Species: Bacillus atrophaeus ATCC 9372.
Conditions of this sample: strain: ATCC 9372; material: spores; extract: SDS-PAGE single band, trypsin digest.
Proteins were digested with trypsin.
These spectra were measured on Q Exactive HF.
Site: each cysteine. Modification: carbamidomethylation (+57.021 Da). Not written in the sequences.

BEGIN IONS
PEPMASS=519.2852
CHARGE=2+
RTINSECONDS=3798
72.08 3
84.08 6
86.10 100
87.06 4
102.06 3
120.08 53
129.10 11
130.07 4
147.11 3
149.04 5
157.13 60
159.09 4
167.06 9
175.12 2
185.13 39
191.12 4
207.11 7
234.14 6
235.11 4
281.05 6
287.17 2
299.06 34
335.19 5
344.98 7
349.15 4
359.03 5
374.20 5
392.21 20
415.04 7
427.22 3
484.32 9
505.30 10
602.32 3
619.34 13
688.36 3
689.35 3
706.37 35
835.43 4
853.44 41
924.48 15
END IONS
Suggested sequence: LAFSNIGTSK
Match probability: 99%
Modified residues: none
Formula: C46H76N12O15
Monoisotopic mass: 1036.5553 Da
Precursor error: +0.5 ppm
Intensity explained: 82%
Bonds covered: 9 of 9
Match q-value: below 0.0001
Observed mass: 1036.556 Da
Order not fixed by the main ion series: none
Assigned peaks: imm K-NH3 (84.08), imm L/I (86.10), imm N (87.06), imm F (120.08), y(1)-H2O (129.10), y(1) (147.11), a(2) (157.13), b(2) (185.13), int. FS-CO (207.11), y(2) (234.14), int. FS (235.11), y(3) (335.19), int. FSN (349.15), y(4)-H2O (374.20), y(4) (392.21), y(8)++ (427.22), y(5) (505.30), y(6)-NH3 (602.32), y(6) (619.34), y(7)-H2O (688.36), y(7)-NH3 (689.35), y(7) (706.37), y(8)-H2O (835.43), y(8) (853.44), y(9) (924.48)